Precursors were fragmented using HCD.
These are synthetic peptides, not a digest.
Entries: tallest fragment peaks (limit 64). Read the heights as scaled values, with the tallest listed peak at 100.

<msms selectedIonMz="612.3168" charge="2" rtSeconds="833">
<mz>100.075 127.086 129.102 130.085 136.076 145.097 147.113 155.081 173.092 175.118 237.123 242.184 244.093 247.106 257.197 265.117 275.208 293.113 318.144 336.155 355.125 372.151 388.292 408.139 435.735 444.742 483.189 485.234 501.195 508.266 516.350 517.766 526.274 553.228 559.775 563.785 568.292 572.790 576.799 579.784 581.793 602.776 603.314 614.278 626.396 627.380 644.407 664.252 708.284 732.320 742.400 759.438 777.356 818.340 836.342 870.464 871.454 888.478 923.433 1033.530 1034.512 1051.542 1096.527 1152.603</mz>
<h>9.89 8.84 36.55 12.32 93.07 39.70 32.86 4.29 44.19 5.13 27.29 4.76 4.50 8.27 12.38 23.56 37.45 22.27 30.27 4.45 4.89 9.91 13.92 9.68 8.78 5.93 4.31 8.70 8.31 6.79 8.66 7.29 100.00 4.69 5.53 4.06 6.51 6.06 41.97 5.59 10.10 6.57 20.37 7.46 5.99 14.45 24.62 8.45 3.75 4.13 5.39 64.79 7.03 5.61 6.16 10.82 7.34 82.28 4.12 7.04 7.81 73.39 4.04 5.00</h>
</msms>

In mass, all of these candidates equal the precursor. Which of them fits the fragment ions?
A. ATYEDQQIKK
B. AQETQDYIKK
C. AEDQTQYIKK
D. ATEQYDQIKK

Option A. Tally of matched b and y ions: 15 for A, 6 for B, 6 for C and 11 for D.

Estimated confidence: 0.99
Annotated peaks: [(147.113, "y1"), (275.208, "y2"), (388.292, "y3"), (516.350, "y4"), (644.407, "y5"), (759.438, "y6"), (888.478, "y7"), (444.742, "y7(2+)"), (1051.542, "y8"), (526.274, "y8(2+)"), (576.799, "y9(2+)"), (173.092, "b2"), (336.155, "b3"), (708.284, "b6"), (836.342, "b7"), (129.102, "y1-H2O"), (130.085, "y1-NH3"), (257.197, "y2-H2O"), (627.380, "y5-NH3"), (870.464, "y7-H2O"), (871.454, "y7-NH3"), (435.735, "y7-H2O(2+)"), (1033.530, "y8-H2O"), (1034.512, "y8-NH3"), (517.766, "y8-NH3(2+)"), (155.081, "b2-H2O"), (318.144, "b3-H2O"), (145.097, "a2"), (603.314, "precursor-H2O(2+)"), (237.123, "int TY-CO"), (242.184, "int IK"), (244.093, "int DQ"), (247.106, "int TY-H2O"), (265.117, "int TY"), (293.113, "int YE"), (372.151, "int DQQ"), (408.139, "int YED"), (485.234, "int DQQI"), (501.195, "int EDQQ"), (136.076, "Imm-Y")]